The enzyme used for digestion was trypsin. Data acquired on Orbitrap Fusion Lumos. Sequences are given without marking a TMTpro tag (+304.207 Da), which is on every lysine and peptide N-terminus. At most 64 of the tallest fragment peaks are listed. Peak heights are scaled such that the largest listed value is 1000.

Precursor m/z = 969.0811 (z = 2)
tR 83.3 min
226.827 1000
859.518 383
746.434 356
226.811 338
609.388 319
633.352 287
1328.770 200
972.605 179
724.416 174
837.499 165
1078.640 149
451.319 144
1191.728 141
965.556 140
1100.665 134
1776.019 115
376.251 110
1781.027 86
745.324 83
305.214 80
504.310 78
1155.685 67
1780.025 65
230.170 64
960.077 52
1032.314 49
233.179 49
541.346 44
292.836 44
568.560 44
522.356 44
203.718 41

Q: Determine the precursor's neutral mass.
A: M = (m/z − 1.00728) × 2 = 1936.148 Da.

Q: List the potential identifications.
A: AQEIILQLDSAK
Conf.: 99%

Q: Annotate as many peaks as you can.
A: cleaved tag 305.214; b1 376.251; y1 451.319; b2 504.310; y2 522.356; y3 609.388; b3 633.352; y4 724.416; b4 746.434; y5 837.499; b5 859.518; precursor-H2O²⁺ 960.077; y6 965.556; b6 972.605; y7 1078.640; b7 1100.665; y8 1191.728; b9 1328.770

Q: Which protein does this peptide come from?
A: Branched-chain amino acid transport system substrate-binding protein (livJ, Q6MGQ1), residues 163 to 174.